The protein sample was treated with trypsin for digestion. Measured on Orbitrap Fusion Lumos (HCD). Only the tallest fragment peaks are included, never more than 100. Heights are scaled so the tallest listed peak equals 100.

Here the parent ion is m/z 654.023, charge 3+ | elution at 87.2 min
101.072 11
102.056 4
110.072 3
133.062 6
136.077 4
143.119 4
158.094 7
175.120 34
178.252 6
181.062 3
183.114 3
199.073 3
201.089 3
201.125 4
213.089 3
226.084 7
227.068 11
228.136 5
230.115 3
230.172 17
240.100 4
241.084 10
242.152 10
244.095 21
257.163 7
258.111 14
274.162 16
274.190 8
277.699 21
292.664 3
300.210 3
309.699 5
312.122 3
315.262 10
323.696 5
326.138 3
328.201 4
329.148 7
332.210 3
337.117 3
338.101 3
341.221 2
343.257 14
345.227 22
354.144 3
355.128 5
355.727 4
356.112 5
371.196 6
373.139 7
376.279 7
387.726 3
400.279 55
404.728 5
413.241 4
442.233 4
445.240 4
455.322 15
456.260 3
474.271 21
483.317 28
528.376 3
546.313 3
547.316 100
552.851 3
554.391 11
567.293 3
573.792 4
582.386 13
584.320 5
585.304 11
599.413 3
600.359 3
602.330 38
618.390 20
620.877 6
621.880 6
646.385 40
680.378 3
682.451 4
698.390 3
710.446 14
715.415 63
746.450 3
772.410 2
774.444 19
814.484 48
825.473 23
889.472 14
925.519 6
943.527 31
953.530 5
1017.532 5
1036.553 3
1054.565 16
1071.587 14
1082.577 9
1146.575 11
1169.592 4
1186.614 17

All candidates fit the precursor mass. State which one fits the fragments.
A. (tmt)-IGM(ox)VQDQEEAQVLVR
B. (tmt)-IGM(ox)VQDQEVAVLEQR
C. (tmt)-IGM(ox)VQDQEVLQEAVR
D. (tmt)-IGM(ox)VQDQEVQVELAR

C: (tmt)-IGM(ox)VQDQEVLQEAVR. Matched b and y ion counts: 14 for A, 14 for B, 18 for C and 14 for D.

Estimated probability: 0.99
Assignments:
101.07,imm Q
102.06,imm E
158.09,y1-NH3
175.12,y1
201.09,internal-EA
228.14,internal-VQ
230.12,internal-QE-CO
230.17,intact tag
240.10,internal-QE-H2O
242.15,internal-LQ
244.10,internal-QD
257.16,y2-NH3
258.11,internal-QE
274.19,y2
292.66,y5-H2O 2+
315.26,a1
328.20,y3-NH3
329.15,internal-QEA
341.22,internal-VLQ
343.26,b1
345.23,y3
355.13,internal-DQE-H2O
371.20,internal-LQE
373.14,internal-DQE
400.28,b2
442.23,internal-LQEA
456.26,y4-H2O
474.27,y4
483.32,b3-CH4SO
547.32,b3
582.39,b4-CH4SO
584.32,y5-H2O
585.30,y5-NH3
602.33,y5
618.39,a4
646.39,b4
698.39,y6-NH3
710.45,b5-CH4SO
715.42,y6
746.45,a5
774.44,b5
814.48,y7
825.47,b6-CH4SO
889.47,b6
925.52,y8-H2O
943.53,y8
953.53,b7-CH4SO
1017.53,b7
1054.57,y9-NH3
1071.59,y9
1082.58,b8-CH4SO
1146.58,b8
1169.59,y10-NH3
1186.61,y10